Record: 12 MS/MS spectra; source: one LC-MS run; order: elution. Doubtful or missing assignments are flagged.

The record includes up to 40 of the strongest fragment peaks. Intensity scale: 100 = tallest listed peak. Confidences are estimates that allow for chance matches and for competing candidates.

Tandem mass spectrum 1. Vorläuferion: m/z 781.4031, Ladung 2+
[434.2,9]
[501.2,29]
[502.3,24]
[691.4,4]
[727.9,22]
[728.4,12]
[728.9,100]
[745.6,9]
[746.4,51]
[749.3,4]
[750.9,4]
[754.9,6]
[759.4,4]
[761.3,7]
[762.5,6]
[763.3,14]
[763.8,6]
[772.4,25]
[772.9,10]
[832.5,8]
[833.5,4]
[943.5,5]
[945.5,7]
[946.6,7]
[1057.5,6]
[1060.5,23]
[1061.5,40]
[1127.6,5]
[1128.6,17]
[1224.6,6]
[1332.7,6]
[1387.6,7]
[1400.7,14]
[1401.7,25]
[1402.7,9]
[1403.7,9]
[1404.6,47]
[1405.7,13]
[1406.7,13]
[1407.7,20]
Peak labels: 501.2 is y3 +YYR, 1127.6 is y10, 434.2 is b1 +[TMTpro]-E, 761.3 is b5, 832.5 is b6 +A, 945.5 is b7 +I, 1060.5 is b8 +D, 772.9 is precursor-17^2, 833.5 is b6 M+1
Best hit: [TMTpro]-EANAAAIDYYR selected as M+1 [55%]; else [TMTpro]-EAN[Deamidated]AAAIDYYR [40%]
The 1 Da shift has two readings: isotope or deamidation.

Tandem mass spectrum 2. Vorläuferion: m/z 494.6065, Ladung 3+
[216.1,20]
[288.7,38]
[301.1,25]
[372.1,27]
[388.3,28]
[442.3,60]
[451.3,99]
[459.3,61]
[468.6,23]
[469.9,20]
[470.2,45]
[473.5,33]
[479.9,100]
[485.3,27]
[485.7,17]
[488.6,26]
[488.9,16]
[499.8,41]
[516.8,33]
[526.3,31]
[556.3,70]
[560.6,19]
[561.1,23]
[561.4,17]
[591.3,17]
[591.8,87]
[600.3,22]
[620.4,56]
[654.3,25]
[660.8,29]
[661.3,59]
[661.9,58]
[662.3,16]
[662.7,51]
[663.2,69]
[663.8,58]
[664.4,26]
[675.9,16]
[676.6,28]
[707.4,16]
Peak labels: 707.4 is y5, 561.1 is b7^2, 654.3 is b8^2 +W, 288.7 is y4^2 or b2^2, 488.6 is precursor-18^3
Best hit: [TMTpro]-RDVVMTNWR selected as M+1 [35%]

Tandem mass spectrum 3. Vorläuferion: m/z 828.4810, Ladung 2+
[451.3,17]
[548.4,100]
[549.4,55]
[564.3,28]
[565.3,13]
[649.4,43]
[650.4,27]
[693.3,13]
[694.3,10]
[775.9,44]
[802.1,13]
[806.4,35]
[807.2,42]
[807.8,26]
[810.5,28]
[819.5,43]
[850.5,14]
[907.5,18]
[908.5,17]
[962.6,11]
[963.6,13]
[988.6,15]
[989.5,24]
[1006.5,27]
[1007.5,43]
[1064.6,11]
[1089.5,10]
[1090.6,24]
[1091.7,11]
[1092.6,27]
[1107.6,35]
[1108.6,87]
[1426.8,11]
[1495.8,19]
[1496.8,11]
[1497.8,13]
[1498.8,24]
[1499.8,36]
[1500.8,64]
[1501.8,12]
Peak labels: 451.3 is y1 +K[TMTpro], 548.4 is y2 +P, 649.4 is y3 +T, 962.6 is y6 +LTV, 1091.7 is y7 +E, 564.3 is b3 +[TMTpro]-SGD, 693.3 is b4 +E, 806.4 is b5 +L, 907.5 is b6 +T, 1006.5 is b7 +V, 1107.6 is b8 +T, 988.6 is b7-18, 1089.5 is b8-18, 565.3 is b3 M+1
Best hit: [TMTpro]-SGDELTVTPK[TMTpro] selected as M+1 [99%]

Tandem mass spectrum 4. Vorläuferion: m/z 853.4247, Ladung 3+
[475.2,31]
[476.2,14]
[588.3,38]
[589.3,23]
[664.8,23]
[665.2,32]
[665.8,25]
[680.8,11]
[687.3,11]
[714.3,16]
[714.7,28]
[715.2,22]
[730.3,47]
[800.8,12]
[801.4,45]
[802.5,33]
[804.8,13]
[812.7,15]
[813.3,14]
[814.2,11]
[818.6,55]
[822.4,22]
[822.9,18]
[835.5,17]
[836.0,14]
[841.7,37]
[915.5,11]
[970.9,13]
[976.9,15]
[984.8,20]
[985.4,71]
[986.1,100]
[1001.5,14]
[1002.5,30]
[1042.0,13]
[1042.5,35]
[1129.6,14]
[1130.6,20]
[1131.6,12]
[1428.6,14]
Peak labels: 475.2 is y4, 588.3 is y5 +L, 687.3 is y6 +V, 801.4 is y7 +N, 1001.5 is y9 +SL, 1129.6 is y10 +Q, 1042.5 is b7, 665.2 is b10^2 +DN[Deamidated]G, 1428.6 is b11 +V, 714.7 is b11^2, 822.4 is b13^2 +QS, 985.4 is b16^2 +LNV, 1042.0 is b17^2 +L, 813.3 is b13-18^2
Best hit: [TMTpro]-SGLDDSYDN[Deamidated]GVQSLNVLNDAR selected as M+1 [45%]; else [TMTpro]-SGLDDSYDNGVQSLNVLNDAR selected as M+2 [35%]
The 1 Da shift has two readings: isotope or deamidation.

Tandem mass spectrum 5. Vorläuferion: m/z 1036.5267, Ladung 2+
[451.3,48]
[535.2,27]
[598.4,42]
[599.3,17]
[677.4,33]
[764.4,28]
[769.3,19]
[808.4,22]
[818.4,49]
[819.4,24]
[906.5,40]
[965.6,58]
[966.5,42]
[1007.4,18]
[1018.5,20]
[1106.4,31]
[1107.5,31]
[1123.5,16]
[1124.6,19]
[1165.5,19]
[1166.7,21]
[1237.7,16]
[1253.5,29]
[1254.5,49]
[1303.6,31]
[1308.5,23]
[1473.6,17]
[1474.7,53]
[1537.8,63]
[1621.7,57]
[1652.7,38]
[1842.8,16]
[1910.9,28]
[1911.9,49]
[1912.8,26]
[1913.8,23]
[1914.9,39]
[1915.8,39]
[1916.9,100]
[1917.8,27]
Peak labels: 451.3 is y1 +K[TMTpro], 598.4 is y2 +F, 818.4 is y4 +GY, 965.6 is y5 +F, 1165.5 is y7 +EA, 535.2 is b2 +[TMTpro]-DD, 769.3 is b4 +FS, 906.5 is b5 +H, 1106.4 is b7 +EA, 1253.5 is b8 +F, 1473.6 is b10 +GY, 1007.4 is a6, 599.3 is y2 M+1, 819.4 is y4 M+1, 966.5 is y5 M+1
Best hit: [TMTpro]-DDFSHEAFGYFK[TMTpro] selected as M+1 [99%]

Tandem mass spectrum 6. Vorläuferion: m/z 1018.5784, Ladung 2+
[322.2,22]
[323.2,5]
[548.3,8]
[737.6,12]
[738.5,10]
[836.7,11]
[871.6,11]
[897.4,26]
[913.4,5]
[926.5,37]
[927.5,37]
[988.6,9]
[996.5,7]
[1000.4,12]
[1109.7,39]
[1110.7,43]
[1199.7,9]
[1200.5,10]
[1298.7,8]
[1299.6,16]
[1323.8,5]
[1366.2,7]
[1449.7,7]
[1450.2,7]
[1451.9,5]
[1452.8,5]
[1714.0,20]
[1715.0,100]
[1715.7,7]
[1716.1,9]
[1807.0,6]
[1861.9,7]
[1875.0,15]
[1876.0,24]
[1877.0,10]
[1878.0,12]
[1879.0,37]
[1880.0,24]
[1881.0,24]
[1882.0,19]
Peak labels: 322.2 is y2 +FR, 926.5 is y8, 1199.7 is y11 +TGD, 1298.7 is y12 +V, 737.6 is b1 +[TMTpro]-K[TMTpro], 836.7 is b2 +V, 1109.7 is b5 +TGD, 1323.8 is b7 +LT, 1451.9 is b9 +GA, 1714.0 is b11 +FD, 1452.8 is b9 M+1
Best hit: [TMTpro]-K[TMTpro]VTGDLTGAFDFR selected as M+1 [99%]

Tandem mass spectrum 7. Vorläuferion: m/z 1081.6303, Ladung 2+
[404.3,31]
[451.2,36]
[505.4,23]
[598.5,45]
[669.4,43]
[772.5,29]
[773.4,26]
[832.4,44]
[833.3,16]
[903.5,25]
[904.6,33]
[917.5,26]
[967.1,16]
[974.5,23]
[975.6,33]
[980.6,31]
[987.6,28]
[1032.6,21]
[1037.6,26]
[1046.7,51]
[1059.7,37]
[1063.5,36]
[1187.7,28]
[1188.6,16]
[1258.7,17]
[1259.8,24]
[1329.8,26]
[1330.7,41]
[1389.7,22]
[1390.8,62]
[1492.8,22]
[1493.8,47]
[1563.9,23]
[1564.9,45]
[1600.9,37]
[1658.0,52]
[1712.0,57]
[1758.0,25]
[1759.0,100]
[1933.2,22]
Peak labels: 451.2 is y1 +K[TMTpro], 598.5 is y2 +F, 669.4 is y3 +A, 832.4 is y4 +Y, 903.5 is y5 +A, 974.5 is y6 +A, 1389.7 is y11, 1758.0 is y15, 404.3 is b1 +[TMTpro]-V, 505.4 is b2 +T, 772.5 is b5 +GPL, 987.6 is b8 +GSA, 1187.7 is b10 +VT, 1258.7 is b11 +A, 1329.8 is b12 +A, 1492.8 is b13 +Y, 1563.9 is b14 +A, 833.3 is y4 M+1, 1188.6 is b10 M+1
Best hit: [TMTpro]-VTGPLGSAVTAAYAFK[TMTpro] selected as M+1 [99%]

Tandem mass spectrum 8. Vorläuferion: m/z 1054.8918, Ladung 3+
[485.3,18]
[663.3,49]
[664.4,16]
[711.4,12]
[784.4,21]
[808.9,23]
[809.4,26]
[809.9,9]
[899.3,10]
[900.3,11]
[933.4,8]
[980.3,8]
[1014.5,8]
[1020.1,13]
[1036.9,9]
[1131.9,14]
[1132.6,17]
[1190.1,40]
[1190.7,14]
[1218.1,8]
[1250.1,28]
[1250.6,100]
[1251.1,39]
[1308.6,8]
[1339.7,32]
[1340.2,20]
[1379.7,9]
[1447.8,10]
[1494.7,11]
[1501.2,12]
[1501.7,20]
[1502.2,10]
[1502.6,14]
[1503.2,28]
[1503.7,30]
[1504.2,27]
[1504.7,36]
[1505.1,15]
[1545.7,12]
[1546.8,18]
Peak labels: 485.3 is y3 +FYR, 784.4 is y6 +LAD, 899.3 is y7 +D, 1014.5 is y8 +D, 980.3 is y15^2, 1036.9 is y16^2 +L, 1250.6 is y21^2, 663.3 is b4, 1132.6 is b18^2, 1339.7 is b22^2, 1494.7 is b24^2 +FY, 808.9 is b15^2 or y11^2, 1545.7 is b14 or y10, 664.4 is b4 M+1
Best hit: [TMTpro]-TAADPTSAALGGLDAVK[TMTpro]DDLADFYR selected as M+1 [90%]

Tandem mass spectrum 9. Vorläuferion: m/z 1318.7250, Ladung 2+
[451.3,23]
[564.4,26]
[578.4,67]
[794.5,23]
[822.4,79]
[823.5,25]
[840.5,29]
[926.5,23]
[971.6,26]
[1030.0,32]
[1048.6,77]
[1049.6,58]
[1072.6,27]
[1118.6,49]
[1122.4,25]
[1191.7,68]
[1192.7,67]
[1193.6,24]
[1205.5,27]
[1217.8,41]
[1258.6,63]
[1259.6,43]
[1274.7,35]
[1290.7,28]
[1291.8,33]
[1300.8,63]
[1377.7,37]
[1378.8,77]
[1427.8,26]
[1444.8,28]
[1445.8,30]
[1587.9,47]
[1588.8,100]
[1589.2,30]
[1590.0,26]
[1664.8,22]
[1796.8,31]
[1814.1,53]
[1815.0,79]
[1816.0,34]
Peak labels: 451.3 is y1 +K[TMTpro], 564.4 is y2 +L, 840.5 is y4 +YI, 971.6 is y5 +M, 1191.7 is y7 +GY, 1290.7 is y8 +V, 1377.7 is y9 +S, 1587.9 is y11 +PI, 1814.1 is y13 +PE, 1030.0 is y15^2 +PF, 578.4 is b3 +[TMTpro]-SGE, 822.4 is b5 +PF, 1048.6 is b7 +PE, 1258.6 is b9 +PI, 1444.8 is b11 +SV, 1664.8 is b13 +GY, 1427.8 is b11-17, 794.5 is a5 or y11^2, 823.5 is b5 M+1, 1049.6 is b7 M+1, 1259.6 is b9 M+1, 1445.8 is b11 M+1
Best hit: [TMTpro]-SGEPFPEPISVGYMYILK[TMTpro] selected as M+1 [99%]

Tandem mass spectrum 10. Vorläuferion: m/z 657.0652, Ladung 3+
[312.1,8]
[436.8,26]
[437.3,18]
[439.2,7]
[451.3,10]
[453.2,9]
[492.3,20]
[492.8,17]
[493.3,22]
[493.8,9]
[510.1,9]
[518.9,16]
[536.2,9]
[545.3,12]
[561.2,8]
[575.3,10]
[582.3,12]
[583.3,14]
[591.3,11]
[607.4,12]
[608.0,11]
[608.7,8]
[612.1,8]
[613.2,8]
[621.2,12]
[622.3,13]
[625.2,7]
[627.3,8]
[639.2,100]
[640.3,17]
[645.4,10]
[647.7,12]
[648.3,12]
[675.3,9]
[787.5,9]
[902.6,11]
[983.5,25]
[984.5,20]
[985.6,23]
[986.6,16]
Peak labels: 545.3 is y5, 983.5 is y9, 492.3 is y9^2, 627.3 is y12^2 +VGL, 985.6 is b7, 591.3 is b9^2 +PV, 648.3 is b10^2 +L, 582.3 is b9-18^2, 639.2 is b10-18^2, 787.5 is y7 or a5, 986.6 is b7 M+1
Best hit: [TMTpro]-GLLQVGLPVLEGALER selected as M+1 [70%]

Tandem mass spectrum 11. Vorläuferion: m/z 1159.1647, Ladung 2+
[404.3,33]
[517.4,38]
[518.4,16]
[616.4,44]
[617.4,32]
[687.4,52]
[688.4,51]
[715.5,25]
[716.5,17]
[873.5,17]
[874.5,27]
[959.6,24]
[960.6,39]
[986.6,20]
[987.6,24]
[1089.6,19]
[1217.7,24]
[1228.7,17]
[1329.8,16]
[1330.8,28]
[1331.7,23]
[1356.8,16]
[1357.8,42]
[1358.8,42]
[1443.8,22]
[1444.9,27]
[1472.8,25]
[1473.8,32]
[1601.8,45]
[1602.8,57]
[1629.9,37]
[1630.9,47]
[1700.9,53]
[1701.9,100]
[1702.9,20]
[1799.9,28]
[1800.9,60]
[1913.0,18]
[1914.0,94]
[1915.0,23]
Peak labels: 687.4 is y7, 873.5 is y9 +AD, 986.6 is y10 +L, 1228.7 is y12 +Q[Deamidated]L, 1357.8 is y13 +E, 1472.8 is y14 +D, 1601.8 is y15 +E, 1700.9 is y16 +V, 1799.9 is y17 +V, 1913.0 is y18 +L, 404.3 is b1 +[TMTpro]-V, 715.5 is b4 +LVV, 959.6 is b6 +ED, 1217.7 is b8 +EQ[Deamidated], 1330.8 is b9 +L, 1443.8 is b10 +L, 1629.9 is b12 +AD, 517.4 is b2 or y5, 616.4 is b3 or y6, 1331.7 is b9 M+1, 1358.8 is y13 M+1
Best hit: [TMTpro]-VLVVEDEQ[Deamidated]LLADAVATGLR selected as M+1 [90%]

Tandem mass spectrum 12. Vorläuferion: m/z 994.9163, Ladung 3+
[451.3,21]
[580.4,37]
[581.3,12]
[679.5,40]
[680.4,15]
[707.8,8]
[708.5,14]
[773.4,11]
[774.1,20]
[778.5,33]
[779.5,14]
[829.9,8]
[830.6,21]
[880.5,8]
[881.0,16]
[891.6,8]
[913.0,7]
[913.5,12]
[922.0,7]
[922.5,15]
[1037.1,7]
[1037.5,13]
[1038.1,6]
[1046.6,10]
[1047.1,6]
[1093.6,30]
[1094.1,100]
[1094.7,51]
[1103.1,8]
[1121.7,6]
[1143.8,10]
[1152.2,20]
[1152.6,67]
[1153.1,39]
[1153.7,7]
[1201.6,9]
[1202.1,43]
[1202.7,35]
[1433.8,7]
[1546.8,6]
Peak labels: 451.3 is y1 +K[TMTpro], 580.4 is y2 +E, 679.5 is y3 +V, 778.5 is y4 +V, 891.6 is y5 +L, 1121.7 is y7 +ET, 1047.1 is y17^2, 773.4 is b13^2, 829.9 is b14^2 +L, 880.5 is b15^2 +T, 1103.1 is b19^2, 1152.6 is b20^2 +V, 1202.1 is b21^2 +V, 707.8 is b12-18^2, 922.0 is b16-18^2, 1037.1 is b18-18^2, 1093.6 is b19-18^2, 581.3 is y2 M+1, 680.4 is y3 M+1, 779.5 is y4 M+1
Best hit: [TMTpro]-SALENAASIASLLLTTETLVVEK[TMTpro] selected as M+1 [65%]; else [TMTpro]-SALEN[Deamidated]AASIASLLLTTETLVVEK[TMTpro] [25%]
The 1 Da shift has two readings: isotope or deamidation.

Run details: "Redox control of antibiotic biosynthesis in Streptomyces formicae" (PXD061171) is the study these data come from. Sample origin: Streptomyces formicae. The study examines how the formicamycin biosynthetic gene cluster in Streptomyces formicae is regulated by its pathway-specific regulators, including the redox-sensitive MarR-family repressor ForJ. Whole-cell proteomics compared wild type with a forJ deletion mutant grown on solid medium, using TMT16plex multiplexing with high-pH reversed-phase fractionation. Sample conditions: material: whole-cell biomass; medium: SFM agar; time: 5 days growth. The digesting enzyme was trypsin. Acquisition: CID on Orbitrap Eclipse. Expect fragment mass errors of up to 0.5 m/z.